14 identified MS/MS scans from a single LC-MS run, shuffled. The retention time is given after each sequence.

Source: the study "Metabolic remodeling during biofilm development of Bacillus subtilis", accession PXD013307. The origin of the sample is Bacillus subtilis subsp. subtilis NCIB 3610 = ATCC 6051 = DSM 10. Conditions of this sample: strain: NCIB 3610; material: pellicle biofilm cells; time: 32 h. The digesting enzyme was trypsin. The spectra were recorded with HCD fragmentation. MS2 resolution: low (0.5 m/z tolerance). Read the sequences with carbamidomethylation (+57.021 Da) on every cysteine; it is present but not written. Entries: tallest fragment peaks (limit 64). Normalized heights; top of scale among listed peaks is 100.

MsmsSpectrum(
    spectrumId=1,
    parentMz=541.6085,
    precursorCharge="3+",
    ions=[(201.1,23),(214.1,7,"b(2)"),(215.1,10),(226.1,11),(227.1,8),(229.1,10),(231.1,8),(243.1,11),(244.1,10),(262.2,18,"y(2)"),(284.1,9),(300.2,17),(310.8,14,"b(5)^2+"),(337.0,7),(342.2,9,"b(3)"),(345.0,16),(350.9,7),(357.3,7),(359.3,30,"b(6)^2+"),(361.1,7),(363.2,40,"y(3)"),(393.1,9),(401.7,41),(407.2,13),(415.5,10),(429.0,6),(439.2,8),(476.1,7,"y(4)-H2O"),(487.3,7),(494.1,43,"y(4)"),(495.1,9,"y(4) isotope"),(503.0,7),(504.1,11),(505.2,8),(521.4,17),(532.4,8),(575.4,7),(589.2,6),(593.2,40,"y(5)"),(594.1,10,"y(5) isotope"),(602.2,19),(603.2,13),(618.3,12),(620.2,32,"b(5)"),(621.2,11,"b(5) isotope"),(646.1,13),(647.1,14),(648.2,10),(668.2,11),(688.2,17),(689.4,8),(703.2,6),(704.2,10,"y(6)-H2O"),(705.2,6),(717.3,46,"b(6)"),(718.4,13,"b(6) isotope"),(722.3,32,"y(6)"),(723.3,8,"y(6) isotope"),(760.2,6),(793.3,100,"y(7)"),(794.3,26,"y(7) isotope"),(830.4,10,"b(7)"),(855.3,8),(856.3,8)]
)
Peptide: VNKYDPIAEVMTDK
How sure: 99%
RT: 38.9 min

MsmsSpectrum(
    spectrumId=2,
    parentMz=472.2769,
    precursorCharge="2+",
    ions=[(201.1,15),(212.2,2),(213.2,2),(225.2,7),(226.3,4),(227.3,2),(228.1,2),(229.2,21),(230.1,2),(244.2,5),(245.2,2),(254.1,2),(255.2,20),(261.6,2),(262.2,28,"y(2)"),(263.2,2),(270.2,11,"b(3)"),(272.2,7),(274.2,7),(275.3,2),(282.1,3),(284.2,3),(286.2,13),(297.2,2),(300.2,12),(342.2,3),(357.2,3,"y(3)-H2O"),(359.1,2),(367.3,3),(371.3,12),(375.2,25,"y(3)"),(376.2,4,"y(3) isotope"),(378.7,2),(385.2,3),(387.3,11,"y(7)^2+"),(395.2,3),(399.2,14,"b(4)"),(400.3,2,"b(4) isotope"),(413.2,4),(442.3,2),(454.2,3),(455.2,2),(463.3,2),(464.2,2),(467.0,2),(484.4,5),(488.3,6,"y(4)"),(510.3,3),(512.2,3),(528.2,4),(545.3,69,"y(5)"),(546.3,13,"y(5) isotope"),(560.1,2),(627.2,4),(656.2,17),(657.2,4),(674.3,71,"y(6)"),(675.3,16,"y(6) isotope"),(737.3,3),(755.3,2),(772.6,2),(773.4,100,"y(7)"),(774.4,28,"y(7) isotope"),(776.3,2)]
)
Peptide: GIVEGLLDK
How sure: 99%
RT: 40.4 min

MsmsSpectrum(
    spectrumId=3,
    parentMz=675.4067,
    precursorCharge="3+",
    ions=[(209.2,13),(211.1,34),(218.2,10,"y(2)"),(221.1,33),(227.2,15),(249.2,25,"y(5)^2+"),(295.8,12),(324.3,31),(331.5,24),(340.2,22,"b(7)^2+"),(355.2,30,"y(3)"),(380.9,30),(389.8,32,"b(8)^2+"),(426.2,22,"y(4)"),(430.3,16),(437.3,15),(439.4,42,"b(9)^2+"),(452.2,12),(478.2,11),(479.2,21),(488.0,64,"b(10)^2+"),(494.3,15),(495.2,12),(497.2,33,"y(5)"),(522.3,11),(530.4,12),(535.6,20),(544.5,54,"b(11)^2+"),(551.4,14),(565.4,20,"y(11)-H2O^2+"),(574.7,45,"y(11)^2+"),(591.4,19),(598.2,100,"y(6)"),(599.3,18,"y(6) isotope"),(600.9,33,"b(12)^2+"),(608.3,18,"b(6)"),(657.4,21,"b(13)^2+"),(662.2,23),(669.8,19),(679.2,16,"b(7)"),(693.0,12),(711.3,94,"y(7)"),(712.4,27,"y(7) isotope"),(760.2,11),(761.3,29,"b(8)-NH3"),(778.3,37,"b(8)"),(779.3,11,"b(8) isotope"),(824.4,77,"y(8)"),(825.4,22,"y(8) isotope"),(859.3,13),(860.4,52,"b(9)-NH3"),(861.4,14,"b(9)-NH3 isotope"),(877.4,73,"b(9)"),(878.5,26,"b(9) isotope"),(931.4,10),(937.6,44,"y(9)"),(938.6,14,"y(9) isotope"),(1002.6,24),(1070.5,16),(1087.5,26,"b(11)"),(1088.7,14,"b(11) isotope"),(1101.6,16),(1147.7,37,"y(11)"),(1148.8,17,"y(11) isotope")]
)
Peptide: QGATHIAVVPLLLLTAAHAK
How sure: 99%
RT: 55.9 min

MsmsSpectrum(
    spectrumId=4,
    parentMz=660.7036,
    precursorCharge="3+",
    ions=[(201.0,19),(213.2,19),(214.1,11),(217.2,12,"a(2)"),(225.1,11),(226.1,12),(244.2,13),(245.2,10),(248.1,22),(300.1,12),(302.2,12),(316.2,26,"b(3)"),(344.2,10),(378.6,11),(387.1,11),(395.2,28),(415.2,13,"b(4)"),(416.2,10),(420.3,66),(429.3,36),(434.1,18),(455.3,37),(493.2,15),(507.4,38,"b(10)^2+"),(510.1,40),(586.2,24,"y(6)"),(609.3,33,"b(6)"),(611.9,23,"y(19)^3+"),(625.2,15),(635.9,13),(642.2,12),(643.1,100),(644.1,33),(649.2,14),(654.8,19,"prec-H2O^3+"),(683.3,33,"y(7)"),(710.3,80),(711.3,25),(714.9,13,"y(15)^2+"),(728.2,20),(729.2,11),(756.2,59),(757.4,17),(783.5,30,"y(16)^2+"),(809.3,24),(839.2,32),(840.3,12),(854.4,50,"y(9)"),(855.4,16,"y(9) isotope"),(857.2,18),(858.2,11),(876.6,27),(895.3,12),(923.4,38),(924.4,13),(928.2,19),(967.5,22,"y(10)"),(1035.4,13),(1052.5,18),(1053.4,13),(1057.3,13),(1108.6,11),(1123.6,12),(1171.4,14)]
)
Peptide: FPAVHGGPIHIGNPGAIGIR
How sure: 99%
RT: 41.6 min

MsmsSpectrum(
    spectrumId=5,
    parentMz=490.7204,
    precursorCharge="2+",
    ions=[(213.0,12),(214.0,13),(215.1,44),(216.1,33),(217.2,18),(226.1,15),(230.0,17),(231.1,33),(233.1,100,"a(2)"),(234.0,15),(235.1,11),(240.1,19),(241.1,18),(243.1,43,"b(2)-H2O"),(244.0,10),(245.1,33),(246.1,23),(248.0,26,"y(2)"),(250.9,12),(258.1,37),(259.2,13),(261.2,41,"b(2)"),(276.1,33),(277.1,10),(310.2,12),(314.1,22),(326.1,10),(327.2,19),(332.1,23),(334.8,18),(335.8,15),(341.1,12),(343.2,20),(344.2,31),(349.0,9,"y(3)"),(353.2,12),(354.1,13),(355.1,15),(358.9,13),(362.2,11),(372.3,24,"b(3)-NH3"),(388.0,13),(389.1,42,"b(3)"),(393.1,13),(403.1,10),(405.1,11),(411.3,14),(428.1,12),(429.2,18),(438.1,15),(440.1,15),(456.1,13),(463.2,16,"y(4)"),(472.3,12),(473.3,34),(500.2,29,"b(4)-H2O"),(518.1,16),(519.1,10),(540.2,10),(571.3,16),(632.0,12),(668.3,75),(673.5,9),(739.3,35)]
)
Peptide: LFQENTND
How sure: 95%
RT: 25.7 min

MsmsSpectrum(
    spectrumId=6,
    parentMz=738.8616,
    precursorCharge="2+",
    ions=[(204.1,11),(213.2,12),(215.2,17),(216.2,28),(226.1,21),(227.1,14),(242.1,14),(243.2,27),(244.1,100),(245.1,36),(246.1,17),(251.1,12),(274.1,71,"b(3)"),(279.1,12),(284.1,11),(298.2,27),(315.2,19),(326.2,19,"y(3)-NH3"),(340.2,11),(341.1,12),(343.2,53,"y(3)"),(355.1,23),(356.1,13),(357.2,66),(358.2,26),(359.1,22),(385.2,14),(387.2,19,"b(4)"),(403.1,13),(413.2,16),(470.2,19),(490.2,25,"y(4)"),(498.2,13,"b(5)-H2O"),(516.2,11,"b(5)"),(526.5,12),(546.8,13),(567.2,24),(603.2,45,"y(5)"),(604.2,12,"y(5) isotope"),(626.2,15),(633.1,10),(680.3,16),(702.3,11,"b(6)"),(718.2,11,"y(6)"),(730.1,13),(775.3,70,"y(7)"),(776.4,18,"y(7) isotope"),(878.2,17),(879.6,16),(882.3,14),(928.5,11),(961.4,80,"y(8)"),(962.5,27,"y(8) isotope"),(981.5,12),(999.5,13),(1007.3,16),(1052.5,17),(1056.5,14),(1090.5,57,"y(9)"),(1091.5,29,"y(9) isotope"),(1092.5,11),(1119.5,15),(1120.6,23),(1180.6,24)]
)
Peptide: SGEIEWGDLFPAR
How sure: 99%
RT: 53.6 min

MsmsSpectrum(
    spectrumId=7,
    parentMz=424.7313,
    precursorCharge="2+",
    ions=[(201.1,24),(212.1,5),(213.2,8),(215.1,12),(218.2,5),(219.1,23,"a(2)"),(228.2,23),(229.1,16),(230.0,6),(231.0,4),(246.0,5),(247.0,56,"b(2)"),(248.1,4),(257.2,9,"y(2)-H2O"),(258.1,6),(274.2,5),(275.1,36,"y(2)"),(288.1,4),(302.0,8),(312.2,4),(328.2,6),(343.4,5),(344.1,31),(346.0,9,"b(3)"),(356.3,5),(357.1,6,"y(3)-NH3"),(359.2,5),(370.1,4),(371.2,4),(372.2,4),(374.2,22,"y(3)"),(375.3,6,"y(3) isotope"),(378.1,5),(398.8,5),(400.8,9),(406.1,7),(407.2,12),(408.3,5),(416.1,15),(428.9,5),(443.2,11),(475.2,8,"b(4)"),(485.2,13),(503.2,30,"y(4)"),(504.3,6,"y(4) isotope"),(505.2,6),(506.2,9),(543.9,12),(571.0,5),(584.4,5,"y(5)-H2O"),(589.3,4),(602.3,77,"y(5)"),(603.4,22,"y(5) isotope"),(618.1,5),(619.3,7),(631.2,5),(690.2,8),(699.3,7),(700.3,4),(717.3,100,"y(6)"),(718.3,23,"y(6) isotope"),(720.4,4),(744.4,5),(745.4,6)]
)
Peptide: MDVEVKK
How sure: 99%
RT: 18.5 min

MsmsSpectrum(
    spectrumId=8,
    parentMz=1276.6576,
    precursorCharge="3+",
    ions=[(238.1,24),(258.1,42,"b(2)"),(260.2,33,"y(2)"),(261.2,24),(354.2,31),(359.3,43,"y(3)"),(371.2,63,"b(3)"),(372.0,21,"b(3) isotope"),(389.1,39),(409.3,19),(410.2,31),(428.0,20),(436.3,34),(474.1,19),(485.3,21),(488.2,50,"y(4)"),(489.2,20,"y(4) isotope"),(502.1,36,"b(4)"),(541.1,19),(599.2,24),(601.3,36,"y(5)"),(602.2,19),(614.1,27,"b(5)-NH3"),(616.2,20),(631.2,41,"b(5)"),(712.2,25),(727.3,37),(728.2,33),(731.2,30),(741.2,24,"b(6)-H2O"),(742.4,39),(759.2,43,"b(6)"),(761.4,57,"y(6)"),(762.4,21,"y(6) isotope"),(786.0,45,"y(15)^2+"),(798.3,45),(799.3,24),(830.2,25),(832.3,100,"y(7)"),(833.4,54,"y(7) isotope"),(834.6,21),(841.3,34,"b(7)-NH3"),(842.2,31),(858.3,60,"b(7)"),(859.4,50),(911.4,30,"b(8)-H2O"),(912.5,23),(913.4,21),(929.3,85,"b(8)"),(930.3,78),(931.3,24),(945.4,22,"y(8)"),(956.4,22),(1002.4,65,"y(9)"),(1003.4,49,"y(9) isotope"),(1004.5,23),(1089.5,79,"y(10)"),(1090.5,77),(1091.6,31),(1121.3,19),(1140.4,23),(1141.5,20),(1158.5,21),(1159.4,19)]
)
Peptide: QEIMEQVAPLGPAYQAGTMAGNPASILSGIACLEVLK
How sure: 99%
RT: 72.5 min

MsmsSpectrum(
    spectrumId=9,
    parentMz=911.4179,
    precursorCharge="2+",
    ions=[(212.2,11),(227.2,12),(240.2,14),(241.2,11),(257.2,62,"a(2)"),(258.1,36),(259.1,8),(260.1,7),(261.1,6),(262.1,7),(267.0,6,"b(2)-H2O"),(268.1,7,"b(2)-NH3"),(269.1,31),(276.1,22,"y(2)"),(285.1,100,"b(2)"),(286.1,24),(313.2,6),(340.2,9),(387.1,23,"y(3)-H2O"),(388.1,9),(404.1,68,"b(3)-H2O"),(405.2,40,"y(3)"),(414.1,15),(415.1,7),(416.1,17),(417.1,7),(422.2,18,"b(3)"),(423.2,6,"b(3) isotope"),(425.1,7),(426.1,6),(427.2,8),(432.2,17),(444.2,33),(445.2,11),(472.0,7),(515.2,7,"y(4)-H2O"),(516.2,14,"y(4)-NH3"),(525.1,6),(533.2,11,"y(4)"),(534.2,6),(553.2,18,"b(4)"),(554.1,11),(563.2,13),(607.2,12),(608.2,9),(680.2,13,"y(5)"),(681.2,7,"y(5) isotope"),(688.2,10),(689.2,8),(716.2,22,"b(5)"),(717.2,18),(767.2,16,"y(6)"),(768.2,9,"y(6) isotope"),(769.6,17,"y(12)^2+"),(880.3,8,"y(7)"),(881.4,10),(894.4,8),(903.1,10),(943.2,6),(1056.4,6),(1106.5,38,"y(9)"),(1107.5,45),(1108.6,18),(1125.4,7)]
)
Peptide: HFHMYPELSFQEEK
How sure: 99%
RT: 38.2 min

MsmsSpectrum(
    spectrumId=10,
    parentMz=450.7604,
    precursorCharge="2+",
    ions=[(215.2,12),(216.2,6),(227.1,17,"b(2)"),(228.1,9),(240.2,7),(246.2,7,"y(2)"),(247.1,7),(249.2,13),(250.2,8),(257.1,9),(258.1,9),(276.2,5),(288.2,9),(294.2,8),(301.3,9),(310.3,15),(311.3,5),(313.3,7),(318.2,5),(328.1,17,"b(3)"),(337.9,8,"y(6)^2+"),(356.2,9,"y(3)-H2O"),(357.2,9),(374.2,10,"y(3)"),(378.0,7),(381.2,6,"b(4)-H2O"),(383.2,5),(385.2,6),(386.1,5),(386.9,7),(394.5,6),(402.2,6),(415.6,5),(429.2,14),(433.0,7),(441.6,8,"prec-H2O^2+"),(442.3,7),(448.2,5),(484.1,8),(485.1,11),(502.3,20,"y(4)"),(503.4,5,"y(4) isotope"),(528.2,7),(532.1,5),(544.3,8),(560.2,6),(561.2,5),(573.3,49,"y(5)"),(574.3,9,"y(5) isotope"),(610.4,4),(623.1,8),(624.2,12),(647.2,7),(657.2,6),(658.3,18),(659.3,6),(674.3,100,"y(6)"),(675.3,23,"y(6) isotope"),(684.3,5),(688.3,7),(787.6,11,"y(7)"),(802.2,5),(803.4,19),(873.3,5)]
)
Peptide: [+42.0106]-AITAQQVK
How sure: 99%
RT: 27.7 min

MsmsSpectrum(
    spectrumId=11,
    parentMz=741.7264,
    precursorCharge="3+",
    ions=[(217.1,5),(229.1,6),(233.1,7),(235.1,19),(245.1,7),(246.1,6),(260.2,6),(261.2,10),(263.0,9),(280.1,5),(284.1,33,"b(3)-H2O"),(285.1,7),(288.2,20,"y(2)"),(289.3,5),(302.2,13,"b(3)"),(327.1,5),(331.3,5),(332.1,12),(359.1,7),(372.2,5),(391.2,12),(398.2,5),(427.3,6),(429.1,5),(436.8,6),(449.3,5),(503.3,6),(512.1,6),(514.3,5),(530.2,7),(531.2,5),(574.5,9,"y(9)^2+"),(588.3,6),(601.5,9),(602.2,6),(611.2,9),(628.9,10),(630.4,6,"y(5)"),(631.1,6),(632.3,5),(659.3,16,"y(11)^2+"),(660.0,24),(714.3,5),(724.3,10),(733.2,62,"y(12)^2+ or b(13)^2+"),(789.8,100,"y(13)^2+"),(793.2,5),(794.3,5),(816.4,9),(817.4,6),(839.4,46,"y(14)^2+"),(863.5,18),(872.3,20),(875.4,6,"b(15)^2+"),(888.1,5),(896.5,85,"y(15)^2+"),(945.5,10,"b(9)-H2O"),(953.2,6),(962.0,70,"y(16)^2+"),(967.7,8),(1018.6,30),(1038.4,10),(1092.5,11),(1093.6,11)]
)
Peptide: STLMNVLFGLYQPERGEIR
How sure: 99%
RT: 61.4 min

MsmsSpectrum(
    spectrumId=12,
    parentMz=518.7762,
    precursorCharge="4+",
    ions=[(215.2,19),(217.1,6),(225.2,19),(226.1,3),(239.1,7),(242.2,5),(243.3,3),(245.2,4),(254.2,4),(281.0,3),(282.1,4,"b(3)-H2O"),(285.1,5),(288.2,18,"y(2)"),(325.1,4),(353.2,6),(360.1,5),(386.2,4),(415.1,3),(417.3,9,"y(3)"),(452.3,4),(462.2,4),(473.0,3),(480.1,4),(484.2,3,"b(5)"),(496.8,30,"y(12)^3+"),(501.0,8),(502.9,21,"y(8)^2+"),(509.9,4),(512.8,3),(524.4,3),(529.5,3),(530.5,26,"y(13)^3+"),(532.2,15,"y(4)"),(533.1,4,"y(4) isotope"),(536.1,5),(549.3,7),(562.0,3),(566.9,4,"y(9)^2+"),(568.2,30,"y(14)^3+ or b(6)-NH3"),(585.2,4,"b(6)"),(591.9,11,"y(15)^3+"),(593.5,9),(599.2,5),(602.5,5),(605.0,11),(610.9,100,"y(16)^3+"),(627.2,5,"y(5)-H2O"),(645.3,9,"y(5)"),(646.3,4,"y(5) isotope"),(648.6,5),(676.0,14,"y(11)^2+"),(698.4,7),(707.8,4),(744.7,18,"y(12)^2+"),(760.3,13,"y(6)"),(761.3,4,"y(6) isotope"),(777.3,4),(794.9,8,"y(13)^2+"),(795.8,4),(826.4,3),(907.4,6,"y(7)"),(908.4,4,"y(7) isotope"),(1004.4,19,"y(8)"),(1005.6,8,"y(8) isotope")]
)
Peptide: ELGALTHFAKPFDIDEIR
How sure: 99%
RT: 49.3 min

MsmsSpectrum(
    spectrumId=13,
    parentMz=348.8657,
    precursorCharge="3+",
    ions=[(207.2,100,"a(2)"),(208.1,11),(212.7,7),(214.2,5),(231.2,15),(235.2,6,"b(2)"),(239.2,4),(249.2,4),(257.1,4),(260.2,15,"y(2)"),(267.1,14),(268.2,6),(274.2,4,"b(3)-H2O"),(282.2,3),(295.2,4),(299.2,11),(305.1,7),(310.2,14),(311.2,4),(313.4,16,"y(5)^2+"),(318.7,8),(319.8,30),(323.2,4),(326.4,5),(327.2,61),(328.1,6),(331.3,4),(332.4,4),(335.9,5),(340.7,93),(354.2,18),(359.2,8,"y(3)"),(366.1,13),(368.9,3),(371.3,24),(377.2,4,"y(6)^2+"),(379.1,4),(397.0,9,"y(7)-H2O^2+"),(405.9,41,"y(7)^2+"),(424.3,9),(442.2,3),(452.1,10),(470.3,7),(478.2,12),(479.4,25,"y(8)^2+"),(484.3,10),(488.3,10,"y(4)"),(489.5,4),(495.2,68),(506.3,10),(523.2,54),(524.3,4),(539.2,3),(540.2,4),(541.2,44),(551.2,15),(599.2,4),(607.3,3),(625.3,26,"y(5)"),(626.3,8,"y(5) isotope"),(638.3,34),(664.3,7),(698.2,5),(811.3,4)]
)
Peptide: SFGKHEVLK
How sure: 99%
RT: 18.5 min

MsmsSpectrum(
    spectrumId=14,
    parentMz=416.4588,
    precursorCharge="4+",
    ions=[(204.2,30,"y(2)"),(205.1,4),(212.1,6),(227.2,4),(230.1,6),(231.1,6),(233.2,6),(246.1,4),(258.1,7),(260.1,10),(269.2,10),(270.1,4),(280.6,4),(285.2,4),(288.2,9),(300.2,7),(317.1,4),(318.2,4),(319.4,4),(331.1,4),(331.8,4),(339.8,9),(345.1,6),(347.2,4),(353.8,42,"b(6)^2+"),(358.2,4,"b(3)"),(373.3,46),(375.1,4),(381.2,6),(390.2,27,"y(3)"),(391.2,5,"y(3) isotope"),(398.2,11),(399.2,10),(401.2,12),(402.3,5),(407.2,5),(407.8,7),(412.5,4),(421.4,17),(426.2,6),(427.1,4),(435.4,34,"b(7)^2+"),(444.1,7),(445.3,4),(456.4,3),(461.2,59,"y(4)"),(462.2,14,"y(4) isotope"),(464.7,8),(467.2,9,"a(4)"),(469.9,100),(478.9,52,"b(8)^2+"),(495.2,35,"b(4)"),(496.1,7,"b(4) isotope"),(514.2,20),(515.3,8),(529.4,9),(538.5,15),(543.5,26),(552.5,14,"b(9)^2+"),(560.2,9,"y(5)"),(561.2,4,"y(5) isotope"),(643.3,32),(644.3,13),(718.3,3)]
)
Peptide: RSNHPNYSFVAWGK
How sure: 99%
RT: 32.6 min